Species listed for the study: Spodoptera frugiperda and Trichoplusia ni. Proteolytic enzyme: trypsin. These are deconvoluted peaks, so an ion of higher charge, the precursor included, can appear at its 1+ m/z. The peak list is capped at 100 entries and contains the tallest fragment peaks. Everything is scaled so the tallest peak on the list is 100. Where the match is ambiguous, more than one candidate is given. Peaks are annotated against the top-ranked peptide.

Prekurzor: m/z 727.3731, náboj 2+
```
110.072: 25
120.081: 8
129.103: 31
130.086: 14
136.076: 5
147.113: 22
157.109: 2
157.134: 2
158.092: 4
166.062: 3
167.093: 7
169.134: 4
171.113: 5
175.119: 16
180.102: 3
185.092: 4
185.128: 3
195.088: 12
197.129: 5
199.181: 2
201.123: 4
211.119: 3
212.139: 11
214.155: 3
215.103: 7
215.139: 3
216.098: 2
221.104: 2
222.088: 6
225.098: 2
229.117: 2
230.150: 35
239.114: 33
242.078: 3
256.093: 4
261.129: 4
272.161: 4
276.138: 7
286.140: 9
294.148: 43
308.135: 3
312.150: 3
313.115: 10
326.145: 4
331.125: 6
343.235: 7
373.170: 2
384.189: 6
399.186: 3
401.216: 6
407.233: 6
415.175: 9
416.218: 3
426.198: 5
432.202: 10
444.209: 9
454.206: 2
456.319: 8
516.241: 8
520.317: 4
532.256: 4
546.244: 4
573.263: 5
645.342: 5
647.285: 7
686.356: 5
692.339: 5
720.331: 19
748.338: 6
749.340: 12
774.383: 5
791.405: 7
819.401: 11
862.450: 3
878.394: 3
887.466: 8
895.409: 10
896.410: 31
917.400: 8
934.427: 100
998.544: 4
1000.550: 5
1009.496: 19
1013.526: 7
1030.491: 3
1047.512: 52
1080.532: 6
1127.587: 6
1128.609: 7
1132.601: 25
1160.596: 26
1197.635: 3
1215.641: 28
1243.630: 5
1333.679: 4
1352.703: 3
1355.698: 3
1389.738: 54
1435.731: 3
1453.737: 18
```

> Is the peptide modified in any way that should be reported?
Yes. What should be reported: oxidation on M11.

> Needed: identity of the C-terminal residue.
K, that is, lysine.

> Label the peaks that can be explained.
120.081  Imm-F
129.103  y1-H2O
130.086  y1-NH3
147.113  y1
230.150  y2-CH4SO
276.138  y2-H2O
294.148  y2
343.235  y3-CH4SO
407.233  y3
456.319  y4-CH4SO
516.241  b4
520.317  y4
573.263  b5
692.339  a6
720.331  b6
791.405  a7
819.401  b7
917.400  b8-NH3
934.427  b8
1030.491  b9-NH3
1047.512  b9
1132.601  a10
1160.596  b10
1243.630  b11-CH4SO
1453.737  prec

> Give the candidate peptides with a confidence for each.
RETEGFVDLIM[Oxidation]K
ID confidence: 99%

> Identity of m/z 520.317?
The peak at m/z 520.317 comes from y4, that is, the last 4 residues (LIMK), charge 1+.

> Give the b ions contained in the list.
b4, b5, b6, b7, b8, b9 and b10.

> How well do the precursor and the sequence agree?
Calculated m/z 727.3714 implies an error of +2.3 ppm.